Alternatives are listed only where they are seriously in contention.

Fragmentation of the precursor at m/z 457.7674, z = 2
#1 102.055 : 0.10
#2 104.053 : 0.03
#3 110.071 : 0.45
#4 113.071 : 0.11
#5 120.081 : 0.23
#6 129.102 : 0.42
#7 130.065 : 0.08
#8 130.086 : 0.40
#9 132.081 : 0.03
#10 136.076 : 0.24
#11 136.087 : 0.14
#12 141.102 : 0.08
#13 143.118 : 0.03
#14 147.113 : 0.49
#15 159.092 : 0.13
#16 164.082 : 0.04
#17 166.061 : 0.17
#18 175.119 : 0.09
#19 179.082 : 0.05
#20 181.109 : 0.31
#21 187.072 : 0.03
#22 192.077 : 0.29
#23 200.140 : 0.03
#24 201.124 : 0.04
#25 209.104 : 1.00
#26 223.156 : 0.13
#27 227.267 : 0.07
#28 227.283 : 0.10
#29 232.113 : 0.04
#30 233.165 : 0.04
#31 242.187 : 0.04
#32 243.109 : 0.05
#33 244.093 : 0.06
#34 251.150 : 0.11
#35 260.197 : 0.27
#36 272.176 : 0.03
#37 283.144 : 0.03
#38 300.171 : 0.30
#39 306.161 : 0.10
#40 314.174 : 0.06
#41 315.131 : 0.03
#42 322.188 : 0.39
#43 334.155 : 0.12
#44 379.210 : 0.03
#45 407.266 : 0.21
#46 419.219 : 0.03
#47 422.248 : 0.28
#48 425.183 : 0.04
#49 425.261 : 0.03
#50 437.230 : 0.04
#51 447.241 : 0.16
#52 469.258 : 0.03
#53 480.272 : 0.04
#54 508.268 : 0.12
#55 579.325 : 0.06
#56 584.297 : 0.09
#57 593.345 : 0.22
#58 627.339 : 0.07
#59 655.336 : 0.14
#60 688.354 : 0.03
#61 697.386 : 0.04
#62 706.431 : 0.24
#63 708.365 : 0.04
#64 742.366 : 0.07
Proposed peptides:
1) AHIWFLK (confidence 0.99)
Formula: C47H67N11O8 | Calculated mass: 913.5174 Da | Error: +3.1 ppm | Intensity explained: 72% | Cleavages seen: 6 of 6 | Stretches of unproven order: none
Interpreted peaks: b2 (209.104), y1 (147.113), imm. H (110.071), y1-H2O (129.102), y1-NH3 (130.086), b3 (322.188), a2 (181.109), int IW (300.171), y6(2+) (422.248), y2 (260.197), y5 (706.431), imm. F (120.081), y4 (593.345), y3 (407.266), int IWF (447.241), b5 (655.336), int HI-CO (223.156), imm. W (159.092), int WF (334.155), b4 (508.268), int HI (251.150), int WF-CO (306.161), int HIWF (584.297), a5 (627.339), y2-H2O (242.187), int HIW (437.230), a4 (480.272), int IW-CO (272.176)

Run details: Enzyme used for proteolysis: trypsin. Acquired with HCD fragmentation.